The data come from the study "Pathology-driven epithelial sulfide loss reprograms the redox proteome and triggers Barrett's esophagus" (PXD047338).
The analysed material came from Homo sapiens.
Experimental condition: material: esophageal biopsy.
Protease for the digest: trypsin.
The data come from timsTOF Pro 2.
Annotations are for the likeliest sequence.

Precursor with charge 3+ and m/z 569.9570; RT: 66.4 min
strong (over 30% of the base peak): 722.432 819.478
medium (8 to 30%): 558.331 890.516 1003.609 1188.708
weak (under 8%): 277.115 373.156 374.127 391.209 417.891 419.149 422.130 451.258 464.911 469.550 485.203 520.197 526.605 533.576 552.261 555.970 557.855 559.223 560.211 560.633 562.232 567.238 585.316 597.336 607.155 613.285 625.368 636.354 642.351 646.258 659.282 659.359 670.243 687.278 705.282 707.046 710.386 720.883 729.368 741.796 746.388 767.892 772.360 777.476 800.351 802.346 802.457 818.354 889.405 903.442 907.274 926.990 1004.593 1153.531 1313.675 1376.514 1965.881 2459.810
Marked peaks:
b2: 277.115
b3-H2O: 373.156
b3-NH3: 374.127
b4: 520.197
b5-H2O: 559.223
y5: 625.368
y12++: 659.359
b6-H2O: 687.278
b6: 705.282
y6: 722.432
b7-H2O: 800.351
y7-NH3: 802.457
b7: 818.354
y7: 819.478
b8: 889.405
y8: 890.516
y9: 1003.609
b11-NH3: 1153.531
y11: 1188.708
Proposed peptide: EFNEGQIAPPSHLIR - 90%
Elemental formula: C76H118N22O23 | Backbone bonds with an ion: 8 of 14 | Protein's organism: Homo sapiens | Observed mass: 1706.849 Da | Order not shown by the fragments: E1-F2, G5-Q6, S11-R15